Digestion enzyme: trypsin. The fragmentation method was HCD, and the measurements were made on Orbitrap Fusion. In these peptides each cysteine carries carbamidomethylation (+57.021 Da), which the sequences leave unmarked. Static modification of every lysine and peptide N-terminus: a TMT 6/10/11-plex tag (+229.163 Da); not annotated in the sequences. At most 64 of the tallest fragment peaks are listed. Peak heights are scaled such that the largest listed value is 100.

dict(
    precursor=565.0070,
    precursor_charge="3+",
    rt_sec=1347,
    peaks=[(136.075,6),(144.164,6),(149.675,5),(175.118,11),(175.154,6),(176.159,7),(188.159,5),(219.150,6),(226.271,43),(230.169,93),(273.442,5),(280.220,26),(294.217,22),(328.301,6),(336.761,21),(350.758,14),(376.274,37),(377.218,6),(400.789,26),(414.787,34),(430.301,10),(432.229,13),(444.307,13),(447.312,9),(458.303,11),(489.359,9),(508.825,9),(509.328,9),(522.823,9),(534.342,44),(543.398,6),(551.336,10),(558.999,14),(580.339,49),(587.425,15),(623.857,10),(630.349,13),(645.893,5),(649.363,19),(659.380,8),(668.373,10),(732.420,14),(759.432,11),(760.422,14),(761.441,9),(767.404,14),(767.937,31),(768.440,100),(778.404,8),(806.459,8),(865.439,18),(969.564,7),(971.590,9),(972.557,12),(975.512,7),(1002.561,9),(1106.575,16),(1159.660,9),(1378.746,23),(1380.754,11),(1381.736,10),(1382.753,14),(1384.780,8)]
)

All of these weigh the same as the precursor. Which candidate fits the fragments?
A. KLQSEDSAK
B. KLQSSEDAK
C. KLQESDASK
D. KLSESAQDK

Answer: A

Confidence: confident
Assignments: 230.169 (whole tag); 294.217 (b1^2+); 350.758 (b2^2+); 376.274 (y1); 414.787 (b3^2+); 447.312 (y2); 458.303 (b4^2+); 522.823 (b5^2+); 534.342 (y3); 558.999 (precursor-18^3+); 580.339 (b6^2+); 587.425 (b1); 623.857 (b7^2+); 649.363 (y4); 659.380 (b8^2+); 778.404 (y5); 865.439 (y6); 1106.575 (y8); 1159.660 (b6)